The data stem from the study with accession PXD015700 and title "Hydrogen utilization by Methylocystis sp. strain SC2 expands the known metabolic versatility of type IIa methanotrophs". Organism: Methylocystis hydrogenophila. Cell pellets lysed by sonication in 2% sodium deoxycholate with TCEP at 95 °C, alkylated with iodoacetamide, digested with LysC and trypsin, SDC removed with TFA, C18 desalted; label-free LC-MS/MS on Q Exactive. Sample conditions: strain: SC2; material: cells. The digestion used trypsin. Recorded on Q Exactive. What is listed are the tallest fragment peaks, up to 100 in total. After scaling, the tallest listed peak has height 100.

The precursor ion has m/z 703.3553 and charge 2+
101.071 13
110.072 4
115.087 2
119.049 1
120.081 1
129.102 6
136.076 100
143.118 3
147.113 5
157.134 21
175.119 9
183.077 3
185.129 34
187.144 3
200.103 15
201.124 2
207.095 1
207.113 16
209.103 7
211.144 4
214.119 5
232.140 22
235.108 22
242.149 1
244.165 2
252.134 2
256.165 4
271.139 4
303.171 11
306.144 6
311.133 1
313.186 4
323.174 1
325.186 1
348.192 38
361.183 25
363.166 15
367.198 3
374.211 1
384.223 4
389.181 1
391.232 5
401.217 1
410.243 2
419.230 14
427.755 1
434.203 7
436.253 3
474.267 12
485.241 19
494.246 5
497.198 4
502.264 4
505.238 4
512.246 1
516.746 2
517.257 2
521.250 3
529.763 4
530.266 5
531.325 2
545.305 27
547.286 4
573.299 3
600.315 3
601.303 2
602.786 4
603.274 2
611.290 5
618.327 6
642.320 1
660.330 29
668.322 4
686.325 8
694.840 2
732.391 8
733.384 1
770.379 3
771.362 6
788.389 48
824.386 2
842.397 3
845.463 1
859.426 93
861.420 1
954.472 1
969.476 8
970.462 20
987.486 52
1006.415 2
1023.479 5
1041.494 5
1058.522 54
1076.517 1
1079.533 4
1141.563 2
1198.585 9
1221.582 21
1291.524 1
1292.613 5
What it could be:
#1 LAYAQAQDAIEGR [almost certain]
Mods: none
Molecular formula: C60H96N18O21
Bond coverage: 12 of 12
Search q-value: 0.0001
Protein match: Ribonuclease R (rnr, A0A3G8MCF2)
Protein positions: 399-411
Ion assignments: imm. Q = 101.071, imm. Y = 136.076, a2+ = 157.134, y1+ = 175.119, b2+ = 185.129, int. AQ = 200.103, int. AY-CO = 207.113, y2+ = 232.140, int. AY = 235.108, int. AQA = 271.139, int. AYA = 306.144, b3+ = 348.192, y3+ = 361.183, int. YAQ = 363.166, a4+ = 391.232, b4-H2O+ = 401.217, b4+ = 419.230, int. AYAQ = 434.203, y4+ = 474.267, y9-H2O++ = 485.241, y9++ = 494.246, y10-NH3++ = 521.250, y10++ = 529.763, b5-NH3+ = 530.266, y5+ = 545.305, b5+ = 547.286, b6-H2O+ = 600.315, b6-NH3+ = 601.303, y11-NH3++ = 602.786, y11++ = 611.290, b6+ = 618.327, y6-H2O+ = 642.320, y6+ = 660.330, precursor-NH3++ = 694.840, y7-H2O+ = 770.379, y7-NH3+ = 771.362, y7+ = 788.389, y8-NH3+ = 842.397, y8+ = 859.426, y9-H2O+ = 969.476, y9-NH3+ = 970.462, y9+ = 987.486, y10-NH3+ = 1041.494, y10+ = 1058.522, y11+ = 1221.582, y12+ = 1292.613